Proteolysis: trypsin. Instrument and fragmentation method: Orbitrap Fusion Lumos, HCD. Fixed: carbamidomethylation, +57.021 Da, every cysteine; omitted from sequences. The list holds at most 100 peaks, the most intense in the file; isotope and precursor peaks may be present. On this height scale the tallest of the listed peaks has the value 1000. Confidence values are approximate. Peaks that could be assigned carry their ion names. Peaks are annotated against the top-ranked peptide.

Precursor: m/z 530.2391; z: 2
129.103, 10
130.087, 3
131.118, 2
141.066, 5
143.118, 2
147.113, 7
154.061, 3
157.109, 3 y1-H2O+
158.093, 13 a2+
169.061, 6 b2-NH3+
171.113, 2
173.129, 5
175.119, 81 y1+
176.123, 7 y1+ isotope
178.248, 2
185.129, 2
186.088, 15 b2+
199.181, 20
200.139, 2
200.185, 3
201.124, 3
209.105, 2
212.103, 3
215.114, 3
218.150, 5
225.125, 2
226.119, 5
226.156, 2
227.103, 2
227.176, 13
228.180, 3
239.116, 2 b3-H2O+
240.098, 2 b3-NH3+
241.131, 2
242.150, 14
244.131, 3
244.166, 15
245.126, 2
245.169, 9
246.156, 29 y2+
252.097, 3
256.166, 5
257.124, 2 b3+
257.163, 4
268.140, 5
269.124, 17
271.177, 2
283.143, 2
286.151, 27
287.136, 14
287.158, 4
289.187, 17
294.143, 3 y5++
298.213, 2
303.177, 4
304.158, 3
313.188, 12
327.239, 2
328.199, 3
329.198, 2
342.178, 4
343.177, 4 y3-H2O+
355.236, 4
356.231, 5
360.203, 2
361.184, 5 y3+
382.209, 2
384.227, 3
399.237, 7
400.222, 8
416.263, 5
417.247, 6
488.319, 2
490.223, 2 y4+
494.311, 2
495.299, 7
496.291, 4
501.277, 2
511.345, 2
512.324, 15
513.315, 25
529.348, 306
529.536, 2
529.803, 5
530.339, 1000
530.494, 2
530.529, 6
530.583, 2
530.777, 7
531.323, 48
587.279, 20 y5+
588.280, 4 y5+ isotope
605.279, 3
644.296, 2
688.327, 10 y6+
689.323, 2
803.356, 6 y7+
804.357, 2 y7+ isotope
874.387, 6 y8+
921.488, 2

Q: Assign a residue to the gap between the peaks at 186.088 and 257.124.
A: The match is alanine (A): gap 71.036, residue mass 71.037.

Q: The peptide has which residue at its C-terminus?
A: R = arginine.

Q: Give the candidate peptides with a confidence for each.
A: ANADTPEDAR - 0.99

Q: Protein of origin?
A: Pyruvate, phosphate dikinase (Moth_0607, Q2RKV2), residues 537 to 546 (shared; other genes: 1).